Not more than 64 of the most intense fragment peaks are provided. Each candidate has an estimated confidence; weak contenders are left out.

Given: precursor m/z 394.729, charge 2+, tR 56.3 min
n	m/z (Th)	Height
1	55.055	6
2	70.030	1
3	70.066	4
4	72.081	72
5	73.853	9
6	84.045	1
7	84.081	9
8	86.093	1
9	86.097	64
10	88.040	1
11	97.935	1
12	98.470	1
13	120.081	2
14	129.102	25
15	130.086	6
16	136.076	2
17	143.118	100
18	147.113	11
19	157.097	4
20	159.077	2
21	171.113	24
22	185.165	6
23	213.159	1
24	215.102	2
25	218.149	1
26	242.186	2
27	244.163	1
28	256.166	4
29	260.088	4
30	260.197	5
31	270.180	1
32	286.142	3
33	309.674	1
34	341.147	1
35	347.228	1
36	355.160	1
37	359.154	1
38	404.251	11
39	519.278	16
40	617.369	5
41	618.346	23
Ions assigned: 72.081: V immonium, 84.081: K-17 immonium, 86.097: L/I immonium, 88.040: D immonium, 129.102: y1-18, 130.086: y1-17, 143.118: a2, 147.113: y1, 171.113: b2, 185.165: internal LV-28, 213.159: internal LV, 215.102: internal VD, 242.186: a3, 260.088: internal DGS, 260.197: y2, 270.180: b3, 309.674: y6^2+, 347.228: y3, 359.154: internal VDGS, 404.251: y4, 519.278: y5, 618.346: y6
Plausible peptides:
- GLVDGSLK (high)
Modifications: none
Chemical formula: C34H61N9O12
Theoretical neutral mass: 787.4440 Da
Matched intensity: 89%
Bonds covered: 6 of 7
Species: Nematostella vectensis
Measured neutral mass: 787.443 Da
Order taken from the database: G1-L2

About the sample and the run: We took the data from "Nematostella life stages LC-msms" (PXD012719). Origin (species): Nematostella vectensis. Proteins were subjected to digestion with trypsin. MS instrument: Q Exactive | fragmentation: HCD.